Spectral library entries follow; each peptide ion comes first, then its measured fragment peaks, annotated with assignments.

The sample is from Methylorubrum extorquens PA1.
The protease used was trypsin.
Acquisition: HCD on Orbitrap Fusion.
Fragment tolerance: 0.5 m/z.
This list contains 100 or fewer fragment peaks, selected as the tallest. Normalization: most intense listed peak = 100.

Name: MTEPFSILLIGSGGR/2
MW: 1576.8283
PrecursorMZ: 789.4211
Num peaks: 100
120.22 20 immonium F
129.20 17
147.18 17
158.19 19
160.18 13
173.04 9
175.08 13 y1
185.21 26
186.16 28
187.00 9
199.28 10
201.15 10
205.15 13 a2
213.18 10
215.04 40 b2-H2O
217.11 29
223.34 11
229.27 15
233.12 17 b2
245.05 18
257.82 10
297.19 12
299.17 9
313.97 24
328.20 12
332.12 28
344.19 35 b3-H2O
351.12 9
355.81 10
376.24 16 y4
398.51 17
409.31 14
413.29 13
417.83 16
422.98 12
427.21 33
433.25 86 y5
443.18 11
458.06 9
501.80 9
506.23 12
517.76 10
538.33 12
539.32 12
540.63 10
546.36 65 y6
550.77 12
553.02 10
556.53 11
558.74 15
571.89 10
578.91 18
583.42 10
589.64 9
599.96 21
609.09 40 y12 2+
626.79 11
651.66 14
659.34 85 y7
669.44 12
671.57 32
690.19 13
729.10 12
733.78 12
735.43 13
736.49 9
749.13 13
754.17 19
756.53 20
767.01 9
771.47 11
772.48 100 y8
773.46 26 y8 M+1
784.77 12
799.85 12
806.04 13
825.55 17
830.68 11
844.42 10
859.44 15
885.81 44 y9
903.09 11
905.96 10
909.16 9
930.89 11
934.14 9
969.74 13
972.72 66 y10
973.79 14 y10 M+1
991.28 10
1010.58 14
1027.02 11
1094.50 9
1119.84 10
1150.46 10
1209.95 10
1216.74 68 y12
1217.72 22 y12 M+1
1222.55 14
1235.46 9
Estimated confidence: secure